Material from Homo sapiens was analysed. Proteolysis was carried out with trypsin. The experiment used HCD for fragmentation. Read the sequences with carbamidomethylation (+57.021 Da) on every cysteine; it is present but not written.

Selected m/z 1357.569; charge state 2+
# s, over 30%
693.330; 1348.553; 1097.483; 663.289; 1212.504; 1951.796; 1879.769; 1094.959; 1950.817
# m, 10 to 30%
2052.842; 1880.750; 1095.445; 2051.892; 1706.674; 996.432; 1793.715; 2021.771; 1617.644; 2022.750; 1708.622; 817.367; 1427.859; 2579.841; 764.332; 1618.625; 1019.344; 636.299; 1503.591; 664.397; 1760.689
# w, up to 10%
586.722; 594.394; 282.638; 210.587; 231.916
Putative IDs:
* SAYGFHTASSCFWDTTSDGTCTVR, probability 90%
Chemical formula: C115H164N32O41S2
Calculated monoisotopic mass: 2713.1173 Da
Backbone bonds with an ion: 9 of 23
Observed mass: 2713.123 Da
Residues the ladder does not order: S1-F5, S9-W13, T16-D18, T20-R24
Assigned peaks: y(5) 636.299 | b(6) 663.289 | y(6) 693.330 | b(7) 764.332 | b(8)-H2O 817.367 | y(9) 996.432 | y(19)(2+) 1094.959 | y(10) 1097.483 | y(11) 1212.504 | precursor-H2O(2+) 1348.553 | b(14) 1617.644 | y(16) 1879.769 | y(17) 1950.817 | b(18) 2021.771